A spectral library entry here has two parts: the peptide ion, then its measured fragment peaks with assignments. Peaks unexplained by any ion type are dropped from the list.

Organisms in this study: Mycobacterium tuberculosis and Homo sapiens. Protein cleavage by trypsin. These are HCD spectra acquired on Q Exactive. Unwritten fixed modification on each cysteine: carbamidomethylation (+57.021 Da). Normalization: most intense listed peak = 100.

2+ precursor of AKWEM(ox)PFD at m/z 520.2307
120.081	100	imm(F)
134.045	20	y1
159.091	33	imm(W)
200.139	21	b2
281.113	24	y2
331.651	23	b5++
378.165	38	y3
463.163	23	int WEM(ox)
515.259	11	b4
598.297	65	b5-CH4SO
662.296	38	b5
Confidence in the match: 98%

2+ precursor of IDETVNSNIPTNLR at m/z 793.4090
175.118	11	y1
201.122	12	a2
202.081	4	int NS
203.102	4	int ET-CO
213.086	8	int ET-H2O
229.117	26	b2
231.096	3	int ET
245.076	9	int DE
288.202	4	y2
313.150	3	int PTN
315.165	3	int TVN
328.112	17	int DET-H2O
346.123	13	int DET
358.159	11	b3
402.245	3	y3
429.205	3	int NSNI
441.196	15	b4-H2O
445.190	5	int DETV
459.206	10	b4
503.291	4	y4
540.258	5	b5-H2O
583.318	9	y5-NH3
600.344	100	y5
713.428	13	y6
827.470	15	y7
914.501	23	y8
1010.534	3	y9-H2O
1011.520	10	y9-NH3
1028.544	59	y9
1110.587	3	y10-NH3
1127.613	17	y10
1228.660	8	y11
Confidence in the match: 99%

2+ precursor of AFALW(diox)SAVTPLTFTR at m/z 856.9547
120.081	56	imm(F)
157.133	17	int AL-CO
159.076	22	int SA
159.092	18	imm(W)
175.119	35	y1
185.128	22	int AL
191.118	48	a2
219.113	92	b2
290.149	100	b3
734.420	88	y6
835.467	76	y7
934.536	64	y8
1005.574	44	y9
1092.605	75	y10
1310.679	44	y11
Confidence in the match: 90%

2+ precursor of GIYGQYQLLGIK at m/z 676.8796
101.071	10	imm(Q)
129.102	12	y1-H2O
130.086	8	y1-NH3
136.075	100	imm(Y)
143.117	39	a2
147.112	16	y1
171.112	11	b2
186.087	5	int GQ
221.091	7	int YG
292.128	6	int QY
317.217	15	y3
334.178	3	b3
349.149	9	int YGQ
405.213	3	int YQL
430.301	11	y4
543.385	8	y5
671.444	6	y6
834.507	15	y7
962.567	4	y8
1019.585	18	y9
1182.648	6	y10
Confidence in the match: 99%

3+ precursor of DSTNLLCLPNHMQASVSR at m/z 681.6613
110.071	35	imm(H)
133.043	22	imm(C(cam))
175.071	30	a2
175.118	30	y1
199.180	20	int LL-CO
200.139	22	int NL-CO
203.066	24	b2
216.097	35	int TN
227.174	16	int LL
228.134	19	int NL
246.126	54	int LC-CO
274.121	50	int LC
286.102	33	b3-H2O
331.142	100	int MQA
387.205	18	int LLC
400.144	16	b4-H2O
458.225	32	y8++
519.289	18	y5
531.237	24	b5
555.261	27	y10-NH3++
563.773	98	y10++
620.314	34	y11++
647.345	37	y6
700.329	35	y12++
756.871	39	y13++
757.372	44	y13++ iso1
778.384	39	y7
915.443	21	y8
1029.490	18	y9
1126.538	87	y10
Confidence in the match: 99%

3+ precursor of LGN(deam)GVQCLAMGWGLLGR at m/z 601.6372
104.053	33	imm(M)
133.043	21	imm(C(cam))
143.117	8	a2
158.092	9	y1-NH3
159.091	69	imm(W)
171.112	9	b2
175.118	23	y1
215.113	8	y2-NH3
216.112	12	int GW-CO
232.139	20	y2
244.107	14	int GW
328.197	8	y3-NH3
342.693	11	y6-NH3++
345.159	9	int CLA
345.223	26	y3
414.236	9	a5
442.228	10	b5
458.307	16	y4
515.328	100	y5
570.282	8	b6
701.407	31	y6
730.315	19	b7
758.428	87	y7
889.467	47	y8
914.435	8	b9
960.504	32	y9
Confidence in the match: 95%